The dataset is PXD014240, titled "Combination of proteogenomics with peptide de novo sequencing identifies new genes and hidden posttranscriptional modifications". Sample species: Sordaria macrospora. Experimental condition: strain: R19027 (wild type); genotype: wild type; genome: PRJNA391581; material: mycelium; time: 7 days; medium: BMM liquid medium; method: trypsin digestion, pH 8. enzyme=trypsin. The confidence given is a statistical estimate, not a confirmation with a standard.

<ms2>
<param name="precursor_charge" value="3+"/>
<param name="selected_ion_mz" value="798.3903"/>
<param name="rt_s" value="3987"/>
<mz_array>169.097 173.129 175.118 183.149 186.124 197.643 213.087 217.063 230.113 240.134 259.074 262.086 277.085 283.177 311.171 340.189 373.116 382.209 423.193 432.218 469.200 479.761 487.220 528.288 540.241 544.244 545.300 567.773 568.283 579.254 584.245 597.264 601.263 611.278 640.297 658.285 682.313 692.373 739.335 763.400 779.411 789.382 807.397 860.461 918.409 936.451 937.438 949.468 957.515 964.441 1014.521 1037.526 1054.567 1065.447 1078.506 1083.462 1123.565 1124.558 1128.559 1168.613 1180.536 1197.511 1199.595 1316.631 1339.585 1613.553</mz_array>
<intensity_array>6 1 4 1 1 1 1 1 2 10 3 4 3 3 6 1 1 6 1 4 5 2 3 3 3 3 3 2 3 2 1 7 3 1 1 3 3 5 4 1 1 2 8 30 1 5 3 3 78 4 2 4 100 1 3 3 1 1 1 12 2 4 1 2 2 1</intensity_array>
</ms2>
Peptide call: AAPAAGGDAGPLEM(ox)NPPPAFIQER
Estimated confidence: 99%
Elemental formula: C104H161N29O34S
Intensity explained: 78%
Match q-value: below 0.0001
Organism: Sordaria macrospora
Measured neutral mass: 2392.149 Da
Residues the ladder does not order: A1-P3, G6-D8, P11-L12, Q22-E23
Ions assigned: 1054.567 y9, 957.515 y8, 860.461 y7, 1168.613 y10, 240.134 b3, 169.097 int AP, 311.171 b4, 382.209 b5, 692.373 y5, 469.200 int PAAGGD, 739.335 b10, 175.118 y1, 262.086 int M(ox)N, 432.218 y3, 1037.526 y9-17, 277.085 int EM(ox), 1078.506 b13, 545.300 y4, 601.263 int PLEM(ox)N, 949.468 b12, 682.313 b9, 487.220 int PLEM(ox), 259.074 int EM(ox)-18, 283.177 a4, 1339.585 b15, 340.189 int PLE, 763.400 y6, 611.278 b8